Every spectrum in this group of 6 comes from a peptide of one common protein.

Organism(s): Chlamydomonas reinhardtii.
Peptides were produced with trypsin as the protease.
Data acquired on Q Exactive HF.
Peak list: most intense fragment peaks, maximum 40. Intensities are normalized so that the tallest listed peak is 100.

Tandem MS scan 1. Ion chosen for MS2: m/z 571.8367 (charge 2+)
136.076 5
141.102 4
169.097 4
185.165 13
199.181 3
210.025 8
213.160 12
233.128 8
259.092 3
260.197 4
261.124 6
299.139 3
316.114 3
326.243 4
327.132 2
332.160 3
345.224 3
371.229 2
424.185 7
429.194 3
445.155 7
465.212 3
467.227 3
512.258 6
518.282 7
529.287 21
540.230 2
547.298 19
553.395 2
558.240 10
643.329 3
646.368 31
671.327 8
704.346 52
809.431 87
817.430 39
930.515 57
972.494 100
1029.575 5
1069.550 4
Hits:
  LVLLGEEEIK [very strong]
Interpreted peaks:
a2: 185.165
b2: 213.160
y2: 260.197
int(GEE): 316.114
b3: 326.243
y3-H2O: 371.229
int(LGEE): 429.194
int(GEEE): 445.155
y4: 518.282
y6: 704.346
y7: 817.430
y8: 930.515
y9: 1029.575

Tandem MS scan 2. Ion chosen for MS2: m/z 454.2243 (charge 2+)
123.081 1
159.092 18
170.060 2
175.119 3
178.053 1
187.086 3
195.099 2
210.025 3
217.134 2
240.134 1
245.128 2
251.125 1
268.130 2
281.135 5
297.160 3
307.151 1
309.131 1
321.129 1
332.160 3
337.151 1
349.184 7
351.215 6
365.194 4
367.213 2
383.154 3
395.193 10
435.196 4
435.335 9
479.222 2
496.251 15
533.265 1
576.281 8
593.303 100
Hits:
  GAWPFSSR [very strong]
Interpreted peaks:
immonium W: 159.092
y1: 175.119
y2-NH3: 245.128
y5^2: 297.160
y3-NH3: 332.160
y3: 349.184
y4-NH3: 479.222
y4: 496.251
y5-NH3: 576.281
y5: 593.303

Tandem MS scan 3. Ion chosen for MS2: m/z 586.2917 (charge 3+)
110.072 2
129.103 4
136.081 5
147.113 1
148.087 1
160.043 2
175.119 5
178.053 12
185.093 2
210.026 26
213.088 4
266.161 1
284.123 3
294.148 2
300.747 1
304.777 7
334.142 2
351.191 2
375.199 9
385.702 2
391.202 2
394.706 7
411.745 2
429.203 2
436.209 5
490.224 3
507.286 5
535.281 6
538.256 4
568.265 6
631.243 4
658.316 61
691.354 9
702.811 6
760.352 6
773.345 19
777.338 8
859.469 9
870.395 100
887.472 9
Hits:
  KHSPPSGPVPDAPDAER [very strong]
Interpreted peaks:
immonium H: 110.072
y1: 175.119
int(SP): 185.093
int(PD): 213.088
b2: 266.161
int(PDA): 284.123
y3: 375.199
b8-H2O^2: 385.702
b8^2: 394.706
y4: 490.224
y6: 658.316
b7: 691.354
y7: 773.345
y8: 870.395
b9: 887.472

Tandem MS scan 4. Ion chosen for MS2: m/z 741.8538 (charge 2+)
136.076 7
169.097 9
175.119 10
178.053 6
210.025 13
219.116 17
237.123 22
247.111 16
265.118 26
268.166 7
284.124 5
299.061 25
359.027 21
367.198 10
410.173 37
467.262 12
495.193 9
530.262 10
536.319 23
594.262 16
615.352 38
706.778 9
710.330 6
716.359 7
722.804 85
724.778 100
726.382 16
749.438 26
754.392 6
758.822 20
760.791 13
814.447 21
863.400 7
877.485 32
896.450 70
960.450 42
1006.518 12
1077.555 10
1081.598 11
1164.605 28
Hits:
  M(ox)VYLPM(ox)SYVYGK [very strong]
Interpreted peaks:
immonium Y: 136.076
a2: 219.116
b2: 247.111
y3: 367.198
b3: 410.173
y6: 716.359
y7: 863.400
y8-CH4SO: 896.450
y8: 960.450

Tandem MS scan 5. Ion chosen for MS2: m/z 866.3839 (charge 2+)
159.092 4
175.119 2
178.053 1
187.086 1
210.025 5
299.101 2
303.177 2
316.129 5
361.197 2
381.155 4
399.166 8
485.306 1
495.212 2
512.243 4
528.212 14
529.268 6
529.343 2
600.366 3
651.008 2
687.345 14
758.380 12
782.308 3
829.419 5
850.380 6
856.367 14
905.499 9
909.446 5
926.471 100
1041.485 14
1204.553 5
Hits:
  (pyro)-QTWEYDPAAGTPEQR [very strong]
Interpreted peaks:
immonium W: 159.092
y1: 175.119
y2: 303.177
int(WE): 316.129
b3-H2O: 381.155
b3: 399.166
y4-NH3: 512.243
b4: 528.212
y4: 529.268
y6: 687.345
y7: 758.380
y8: 829.419
y9-NH3: 909.446
y9: 926.471
y10: 1041.485
y11: 1204.553

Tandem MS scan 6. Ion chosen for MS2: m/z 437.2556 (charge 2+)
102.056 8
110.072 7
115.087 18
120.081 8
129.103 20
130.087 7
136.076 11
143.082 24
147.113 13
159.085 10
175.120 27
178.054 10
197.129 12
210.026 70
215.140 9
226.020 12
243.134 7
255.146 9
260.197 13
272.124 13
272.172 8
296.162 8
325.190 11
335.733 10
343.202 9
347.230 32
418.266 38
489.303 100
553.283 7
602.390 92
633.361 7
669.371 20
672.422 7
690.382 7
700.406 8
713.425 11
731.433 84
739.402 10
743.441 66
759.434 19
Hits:
  AAEIAASLK [very strong]
Interpreted peaks:
immonium E: 102.056
a2: 115.087
y1-H2O: 129.103
y1-NH3: 130.087
b2: 143.082
y1: 147.113
int(EI-CO): 215.140
int(EI): 243.134
y2: 260.197
b3: 272.124
y3: 347.230
y4: 418.266
y5: 489.303
y6: 602.390
y7-H2O: 713.425
y7: 731.433

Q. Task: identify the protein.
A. Terpene cyclase/mutase family member (CHLRE_01g011100v5, A0A2K3E5J2).

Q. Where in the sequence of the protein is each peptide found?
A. QTWEYDPAAGTPEQR (25-39), KHSPPSGPVPDAPDAER (76-92), MVYLPMSYVYGK (263-274), GAWPFSSR (467-474), AAEIAASLK (593-601), LVLLGEEEIK (762-771).

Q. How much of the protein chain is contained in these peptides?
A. 71 of 774 residues; coverage 9%.